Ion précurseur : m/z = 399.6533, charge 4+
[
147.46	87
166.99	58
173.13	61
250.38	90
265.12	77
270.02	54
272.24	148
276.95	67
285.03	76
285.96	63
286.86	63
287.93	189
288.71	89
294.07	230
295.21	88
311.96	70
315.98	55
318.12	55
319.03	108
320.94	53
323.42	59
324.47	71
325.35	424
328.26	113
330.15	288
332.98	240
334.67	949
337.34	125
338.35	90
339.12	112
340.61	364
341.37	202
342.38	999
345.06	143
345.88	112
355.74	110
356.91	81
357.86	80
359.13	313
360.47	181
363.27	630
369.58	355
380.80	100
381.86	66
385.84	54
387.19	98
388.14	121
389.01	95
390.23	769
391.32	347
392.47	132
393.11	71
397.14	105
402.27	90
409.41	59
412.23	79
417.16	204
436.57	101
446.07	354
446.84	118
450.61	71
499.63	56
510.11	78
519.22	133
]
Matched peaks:
m/z 363.27: y3 +STR
m/z 510.11: y4 +M(+15.99)
m/z 446.07: b7-98^2
m/z 294.07: b2 or b5-98^2
Sequences that fit: {"RHS(+79.97)HSHS(+79.97)PM(+15.99)STR": "45%", "RHSHS(+79.97)HS(+79.97)PM(+15.99)STR": "25%", "RHS(+79.97)HS(+79.97)HSPM(+15.99)STR": "10%", "RHSHSHS(+79.97)PM(+15.99)ST(+79.97)R": "5%"}
The peaks do not settle the modification site.
From protein: Transformer-2 protein homolog beta (Tra2b, P62996); Location: 93-104; Species: Mus musculus

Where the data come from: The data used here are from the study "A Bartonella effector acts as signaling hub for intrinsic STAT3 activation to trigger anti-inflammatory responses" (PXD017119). Species: Mus musculus. Spectra were acquired on LTQ Orbitrap Elite. Low-resolution MS/MS; allow 0.5 m/z on fragment masses.